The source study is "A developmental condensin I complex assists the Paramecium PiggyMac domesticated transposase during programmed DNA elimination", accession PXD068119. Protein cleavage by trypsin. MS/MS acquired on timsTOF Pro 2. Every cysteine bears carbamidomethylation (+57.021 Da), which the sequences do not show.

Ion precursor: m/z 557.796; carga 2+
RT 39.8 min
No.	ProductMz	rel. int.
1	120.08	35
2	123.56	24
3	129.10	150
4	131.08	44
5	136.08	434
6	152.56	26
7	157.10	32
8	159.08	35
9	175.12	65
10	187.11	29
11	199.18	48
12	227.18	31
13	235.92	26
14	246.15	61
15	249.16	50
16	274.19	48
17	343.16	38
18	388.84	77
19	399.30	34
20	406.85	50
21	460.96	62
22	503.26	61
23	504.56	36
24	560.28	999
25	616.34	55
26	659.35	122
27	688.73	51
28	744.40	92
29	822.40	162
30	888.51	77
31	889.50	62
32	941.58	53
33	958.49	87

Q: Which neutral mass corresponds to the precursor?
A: That works out to 1113.577 Da: (m/z − 1.00728) × 2.

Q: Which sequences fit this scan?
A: GVDVQNLDVR [confident]

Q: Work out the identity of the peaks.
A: 175.12 -> y1, 274.19 -> y2, 616.34 -> y5, 744.40 -> y6, 958.49 -> y8, 157.10 -> b2, 129.10 -> a2

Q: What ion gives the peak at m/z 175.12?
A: It is y1 at m/z 175.12: the last residue (R), charge 1+.